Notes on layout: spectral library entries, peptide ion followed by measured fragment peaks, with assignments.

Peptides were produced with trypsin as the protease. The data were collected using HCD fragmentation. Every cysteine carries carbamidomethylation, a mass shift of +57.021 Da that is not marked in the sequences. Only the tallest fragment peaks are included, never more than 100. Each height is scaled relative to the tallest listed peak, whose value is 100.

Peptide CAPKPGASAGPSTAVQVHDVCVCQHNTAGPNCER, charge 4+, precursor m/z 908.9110
152.057=22
155.081=11
163.060=10
167.034=4
168.065=56
175.119=11 = y_1+
186.076=25
197.044=5
204.087=100
216.088=5
226.119=6 = internal PGA
226.155=74
228.134=6
232.074=16 = b_2+
253.094=6
274.092=22
292.102=7
295.140=7
313.151=5 = internal PGAS
329.127=5 = b_3+
339.165=4
352.162=8 = internal VHD
366.139=71
384.189=5 = internal PGASA
528.192=7
573.771=8
582.776=4 = b_13-H2O++
583.275=6 = b_13-NH3++
609.285=4
618.295=6 = b_14-H2O++
627.299=6 = b_14++
657.237=6
666.359=7
675.289=6 = y_5+
685.284=6 = y_17+++
685.952=4
732.307=23 = y_6+
740.864=4 = b_16++
760.997=4 = y_19+++
794.017=4 = y_20+++
794.350=6 = y_20+++ iso1
795.107=10
803.347=15 = y_7+
811.397=6
847.140=3
851.144=9 = y_32++++
851.389=14 = y_22+++
851.636=12
858.924=3 = b_18++
867.432=3
894.939=7
897.431=7 = b_10+
898.415=7
900.406=3
900.657=5
901.384=8 = y_15++
904.398=24 = y_8+
904.652=22 = p-NH3++++
904.905=40 = p-NH3++++ iso1
916.443=4 = b_19++
926.420=4
931.749=3 = y_25+++
958.554=3
959.397=9
968.119=5
980.498=4
987.453=4
1018.435=24 = y_9+
1018.915=5 = y_17-NH3++
1027.412=15 = y_17++
1054.137=4
1059.471=17 = y_30+++
1066.016=5
1076.956=5 = y_18++
1100.514=8
1128.625=13
1132.487=8 = y_19-NH3++
1132.974=6
1134.519=4 = y_32+++
1140.990=7 = y_19++
1155.504=12 = y_10+
1161.639=6
1168.262=5
1181.532=12 = y_20-H2O++
1190.526=7 = y_20++
1226.042=3 = y_21++
1239.573=4 = b_24++
1260.620=3
1283.546=5 = y_11+
1307.701=5
1369.113=5
1397.115=6 = y_25++
1443.583=8 = y_12+
1628.713=5
1688.825=5
1702.690=3 = y_14+
1703.690=6 = y_14+ iso1
1801.758=5 = y_15+
1834.883=7
1996.935=8
Assignment confidence: 0.99

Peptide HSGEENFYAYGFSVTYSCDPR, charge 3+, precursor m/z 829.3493
159.092=20
165.407=12
169.531=13
178.345=13
186.366=13
227.315=27
272.170=100 = y_2+
366.584=15
547.226=19 = y_4+
634.260=30 = y_5+
654.249=16 = b_6+
701.788=17 = b_12++
766.515=15
785.839=15 = b_14-H2O++
797.324=36 = y_6+
801.310=25 = b_7+
861.189=14
898.372=72 = y_7+
914.463=13
1035.417=33 = b_9+
1084.467=23 = y_9+
1198.483=18 = b_10+
1472.579=24 = b_13-NH3+
1525.422=15
Assignment confidence: 0.99